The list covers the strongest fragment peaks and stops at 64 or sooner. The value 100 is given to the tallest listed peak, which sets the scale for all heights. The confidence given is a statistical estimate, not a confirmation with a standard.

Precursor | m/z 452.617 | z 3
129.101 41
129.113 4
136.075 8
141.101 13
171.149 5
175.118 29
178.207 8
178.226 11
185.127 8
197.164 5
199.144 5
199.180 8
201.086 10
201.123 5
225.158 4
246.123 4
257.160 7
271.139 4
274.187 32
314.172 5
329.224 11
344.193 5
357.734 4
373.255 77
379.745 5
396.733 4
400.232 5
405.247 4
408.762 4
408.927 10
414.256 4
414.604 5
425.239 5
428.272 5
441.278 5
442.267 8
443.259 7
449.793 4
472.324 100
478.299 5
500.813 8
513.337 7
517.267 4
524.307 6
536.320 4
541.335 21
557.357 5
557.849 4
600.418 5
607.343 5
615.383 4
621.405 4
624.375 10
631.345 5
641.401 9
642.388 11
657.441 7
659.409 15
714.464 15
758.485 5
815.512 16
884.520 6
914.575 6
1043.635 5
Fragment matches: 175.118: y1, 274.187: y2, 373.255: y3, 472.324: y4, 714.464: y5, 357.734: y5²⁺, 815.512: y6, 914.575: y7, 442.267: b4, 541.335: b5, 642.388: b6, 884.520: b7, 257.160: y2-NH3, 225.158: b2-NH3, 425.239: b4-NH3, 524.307: b5-NH3, 624.375: b6-H2O, 513.337: a5, 171.149: int VV-CO, 185.127: int LA, 199.144: int VV, 201.086: int AE, 201.123: int VT, 314.172: int LAE, 344.193: int TK(+114.04), 443.259: int VTK(+114.04), 129.113: immonium R
Best hit: KLAEVTK(+114.04)VVVR
P(correct): 0.99
Other possibilities: none found
Modifications: a diglycine remnant of ubiquitin on K7
Formula: C60H110N18O17
Monoisotopic mass: 1354.8296 Da
Intensity explained: 61%
Bonds covered: 7 of 10
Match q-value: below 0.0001
From protein: Ribonucleoside-diphosphate reductase large subunit (RRM1, P23921)
Residues: 465-475
Observed mass: 1354.829 Da

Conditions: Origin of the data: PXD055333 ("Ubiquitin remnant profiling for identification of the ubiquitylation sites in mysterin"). Origin (species): Homo sapiens. Sample conditions: strain: HEK293T; material: cells; genotype: mysterin RZ finger mutant (H4509A) overexpression; extract: K-ε-GG ubiquitin remnant peptide enrichment. Digestion protease: trypsin. Instrument and fragmentation method: Orbitrap Fusion Lumos, HCD.